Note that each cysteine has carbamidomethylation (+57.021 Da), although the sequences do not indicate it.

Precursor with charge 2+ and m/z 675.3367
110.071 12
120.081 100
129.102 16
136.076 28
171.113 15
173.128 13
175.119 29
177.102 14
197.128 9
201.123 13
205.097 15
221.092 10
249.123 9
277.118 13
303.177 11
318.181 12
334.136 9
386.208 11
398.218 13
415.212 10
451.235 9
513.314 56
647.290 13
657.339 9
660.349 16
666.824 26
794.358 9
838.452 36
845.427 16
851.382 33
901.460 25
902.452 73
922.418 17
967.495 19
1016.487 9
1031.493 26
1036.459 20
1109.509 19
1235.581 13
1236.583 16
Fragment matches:
- y1, 175.119
- y3, 386.208
- y5, 647.290
- y6, 794.358
- y7, 851.382
- y8, 922.418
- y9, 1036.459
- y11, 1236.583
- b2, 201.123
- a2, 173.128
- parent-NH3 2+, 666.824
- imm. F, 120.081
Matches: {"ISLNAGFTCPNR": 0.90, "ISINAGFTCPNR": 0.10}
Calculated monoisotopic mass: 1348.6558 Da
Matched intensity: 36%
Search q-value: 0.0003
Order not fixed by the main ion series: T8-C9, P10-N11
Another precursor seems to contribute: IGFEGGQM(ox)PLQR/2 at m/z 674.84, with b2 171.113, y2 303.177, b3 318.181, y4 513.314, y5 660.349, y7 845.427, y8 902.452, y9 1031.493, y11 1235.581

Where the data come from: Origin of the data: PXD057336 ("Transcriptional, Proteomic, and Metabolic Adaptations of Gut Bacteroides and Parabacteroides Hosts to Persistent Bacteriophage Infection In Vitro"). Protein digestion was performed with trypsin. Mass spectrometer Orbitrap Exploris 480, fragmentation HCD.